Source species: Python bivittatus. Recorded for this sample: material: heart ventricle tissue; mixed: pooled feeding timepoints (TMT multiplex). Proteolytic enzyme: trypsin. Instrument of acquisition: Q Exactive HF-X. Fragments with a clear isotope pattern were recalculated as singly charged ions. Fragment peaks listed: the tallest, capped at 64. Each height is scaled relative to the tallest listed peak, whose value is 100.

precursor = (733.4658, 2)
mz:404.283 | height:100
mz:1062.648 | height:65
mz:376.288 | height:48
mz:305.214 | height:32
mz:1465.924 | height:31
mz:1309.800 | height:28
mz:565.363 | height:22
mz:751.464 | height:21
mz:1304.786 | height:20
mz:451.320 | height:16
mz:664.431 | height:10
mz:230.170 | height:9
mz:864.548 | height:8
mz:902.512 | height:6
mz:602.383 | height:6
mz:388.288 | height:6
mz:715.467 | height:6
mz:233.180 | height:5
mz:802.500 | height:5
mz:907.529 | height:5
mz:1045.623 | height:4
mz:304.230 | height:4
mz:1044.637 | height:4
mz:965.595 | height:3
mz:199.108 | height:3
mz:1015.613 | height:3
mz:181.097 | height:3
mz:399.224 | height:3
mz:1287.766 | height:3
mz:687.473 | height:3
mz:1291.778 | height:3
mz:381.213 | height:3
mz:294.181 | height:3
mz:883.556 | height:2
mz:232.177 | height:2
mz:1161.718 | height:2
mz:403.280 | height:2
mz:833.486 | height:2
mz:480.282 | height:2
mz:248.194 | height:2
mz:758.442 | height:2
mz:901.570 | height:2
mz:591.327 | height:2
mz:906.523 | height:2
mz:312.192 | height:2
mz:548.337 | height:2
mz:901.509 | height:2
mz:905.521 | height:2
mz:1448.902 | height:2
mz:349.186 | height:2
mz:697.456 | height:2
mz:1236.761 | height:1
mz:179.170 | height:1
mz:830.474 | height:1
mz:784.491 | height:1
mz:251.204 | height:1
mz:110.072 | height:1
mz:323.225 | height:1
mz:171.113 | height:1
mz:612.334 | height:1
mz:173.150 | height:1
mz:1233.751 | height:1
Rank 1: [TMTpro]-VPTISVNK[TMTpro]
ID confidence: 99%
Modified residues: a TMTpro tag on the N-terminus and a TMTpro tag on K8
Chemical formula: C54[13C]14H118N12[15N]4O18
Calculated mass: 1464.9161 Da
Bond coverage: 7 of 7
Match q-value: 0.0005
Species: Python bivittatus
Stretches of unproven order: none
Labelled peaks:
- PT-CO internal, 171.113
- PT-H2O internal, 181.097
- PT internal, 199.108
- PTI-H2O internal, 294.181
- tag ion, 305.214
- PTI internal, 312.192
- a1, 376.288
- PTIS internal, 399.224
- b1, 404.283
- y1, 451.320
- y2-NH3, 548.337
- y2, 565.363
- b3, 602.383
- PTISVN internal, 612.334
- y3, 664.431
- a4, 687.473
- b4-H2O, 697.456
- b4, 715.467
- y4, 751.464
- b5-H2O, 784.491
- b5, 802.500
- y5, 864.548
- b6-H2O, 883.556
- b6, 901.570
- y6, 965.595
- b7, 1015.613
- y7-H2O, 1044.637
- y7-NH3, 1045.623
- y7, 1062.648
- precursor, 1465.924